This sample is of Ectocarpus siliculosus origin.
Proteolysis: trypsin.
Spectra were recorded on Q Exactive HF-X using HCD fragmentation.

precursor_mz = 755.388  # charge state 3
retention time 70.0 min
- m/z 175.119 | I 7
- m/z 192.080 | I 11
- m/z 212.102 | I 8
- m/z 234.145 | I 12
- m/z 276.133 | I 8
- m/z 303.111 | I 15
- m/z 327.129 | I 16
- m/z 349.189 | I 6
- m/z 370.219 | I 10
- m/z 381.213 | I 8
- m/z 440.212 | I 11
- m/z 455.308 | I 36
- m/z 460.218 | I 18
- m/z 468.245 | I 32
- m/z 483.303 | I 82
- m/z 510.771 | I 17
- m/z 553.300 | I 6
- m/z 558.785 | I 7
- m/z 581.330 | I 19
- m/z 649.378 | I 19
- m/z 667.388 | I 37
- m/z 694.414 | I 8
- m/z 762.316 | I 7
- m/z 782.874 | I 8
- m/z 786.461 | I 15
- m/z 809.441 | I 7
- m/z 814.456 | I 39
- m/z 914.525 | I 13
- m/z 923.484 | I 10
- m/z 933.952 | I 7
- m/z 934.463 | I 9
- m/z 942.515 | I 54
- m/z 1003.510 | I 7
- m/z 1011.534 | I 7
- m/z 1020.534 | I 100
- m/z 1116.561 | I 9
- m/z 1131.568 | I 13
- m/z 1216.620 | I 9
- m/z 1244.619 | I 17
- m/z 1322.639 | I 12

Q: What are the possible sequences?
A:
#1 RVNIPSFQC[Propionamide]QPNDIISFSK (90%)

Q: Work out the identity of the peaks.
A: 212.102 -> int. PN, 234.145 -> y2, 276.133 -> int. FQ, 303.111 -> int. QC[Propionamide], 327.129 -> int. PND, 370.219 -> b3, 381.213 -> y3, 440.212 -> int. PNDI, 455.308 -> a4, 460.218 -> int. PSFQ, 468.245 -> y4, 483.303 -> b4, 510.771 -> y9^2, 553.300 -> int. PNDII, 558.785 -> b9^2, 581.330 -> y5, 649.378 -> b6-H2O, 667.388 -> b6, 694.414 -> y6, 786.461 -> a7, 809.441 -> y7, 814.456 -> b7, 914.525 -> a8, 923.484 -> y8, 942.515 -> b8, 1003.510 -> y9-NH3, 1020.534 -> y9, 1116.561 -> b9, 1131.568 -> y10-NH3, 1216.620 -> a10, 1244.619 -> b10, 1322.639 -> y11

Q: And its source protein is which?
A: Small ribosomal subunit protein uS4c (rps4, D1J700), residues 120 to 138.

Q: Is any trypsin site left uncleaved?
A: 1 (after R1).

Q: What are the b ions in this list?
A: b3, b4, b6, b7, b8, b9 and b10.